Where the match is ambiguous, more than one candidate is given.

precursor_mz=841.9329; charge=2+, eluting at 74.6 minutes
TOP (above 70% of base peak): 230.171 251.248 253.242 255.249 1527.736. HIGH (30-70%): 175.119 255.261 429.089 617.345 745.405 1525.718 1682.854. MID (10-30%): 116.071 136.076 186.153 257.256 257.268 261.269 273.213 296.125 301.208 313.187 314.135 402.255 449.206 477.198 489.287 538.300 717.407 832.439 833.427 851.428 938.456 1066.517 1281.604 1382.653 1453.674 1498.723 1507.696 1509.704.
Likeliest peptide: (+229.16)-ATSQQSPSEYISR, probability 0.99
Share of listed intensity explained: 45% | Bonds covered: 8 of 12 | Species: Cyprinodon variegatus | Order not shown by the fragments: P7-E9, Y10-S12
Fragment assignments: 136.076 [imm Y]; 175.119 [y1]; 230.171 [intact tag]; 273.213 [a1]; 296.125 [internal-PSE-18]; 301.208 [b1]; 314.135 [internal-PSE]; 402.255 [b2]; 477.198 [internal-PSEY]; 489.287 [b3]; 538.300 [y4]; 617.345 [b4]; 717.407 [a5]; 745.405 [b5]; 832.439 [b6]; 851.428 [y7]; 938.456 [y8]; 1066.517 [y9]; 1281.604 [y11]; 1382.653 [y12]; 1682.854 [prec]

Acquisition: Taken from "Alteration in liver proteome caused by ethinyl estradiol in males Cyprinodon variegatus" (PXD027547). The sample was sourced from Cyprinodon variegatus. Sample conditions: run type: fraction series; material: liver; sex: male; TMT mix: 5 ethinyl estradiol 100 ng/L pools and 5 solvent control (DMSO) pools; time: 7 days exposure. Digestion enzyme: trypsin. What were the spectra measured on? LTQ Orbitrap Elite.